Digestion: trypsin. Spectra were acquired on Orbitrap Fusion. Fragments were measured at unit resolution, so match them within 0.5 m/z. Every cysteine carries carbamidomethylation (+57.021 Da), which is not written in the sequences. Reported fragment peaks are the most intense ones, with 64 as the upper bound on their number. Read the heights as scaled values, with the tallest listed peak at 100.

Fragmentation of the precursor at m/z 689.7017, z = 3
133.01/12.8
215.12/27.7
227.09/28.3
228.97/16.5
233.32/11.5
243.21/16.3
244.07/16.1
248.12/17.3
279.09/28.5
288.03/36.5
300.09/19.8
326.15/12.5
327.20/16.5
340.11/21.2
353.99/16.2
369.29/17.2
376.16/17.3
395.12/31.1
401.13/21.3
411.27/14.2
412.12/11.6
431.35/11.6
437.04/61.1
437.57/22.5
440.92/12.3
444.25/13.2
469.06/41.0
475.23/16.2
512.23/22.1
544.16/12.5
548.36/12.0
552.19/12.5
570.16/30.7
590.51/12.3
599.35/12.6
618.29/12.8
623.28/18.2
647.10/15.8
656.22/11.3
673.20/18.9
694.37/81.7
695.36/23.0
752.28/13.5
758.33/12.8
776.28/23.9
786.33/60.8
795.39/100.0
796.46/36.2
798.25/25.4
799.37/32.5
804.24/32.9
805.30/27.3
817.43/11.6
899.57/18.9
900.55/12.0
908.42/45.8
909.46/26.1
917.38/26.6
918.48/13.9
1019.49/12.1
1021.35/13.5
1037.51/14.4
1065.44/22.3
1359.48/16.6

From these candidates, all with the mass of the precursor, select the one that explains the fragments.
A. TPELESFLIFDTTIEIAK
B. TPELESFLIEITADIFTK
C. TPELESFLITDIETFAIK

B

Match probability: 99%
Explained peaks:
* 248.12 = y2
* 395.12 = y3
* 623.28 = y5
* 694.37 = y6
* 795.39 = y7
* 908.42 = y8
* 1037.51 = y9
* 570.16 = b5
* 804.24 = b7
* 917.38 = b8
* 1019.49 = y9-H2O
* 552.19 = b5-H2O
* 786.33 = b7-H2O
* 300.09 = a3
* 776.28 = a7
* 695.36 = y6 M+1
* 796.46 = y7 M+1
* 909.46 = y8 M+1
* 918.48 = b8 M+1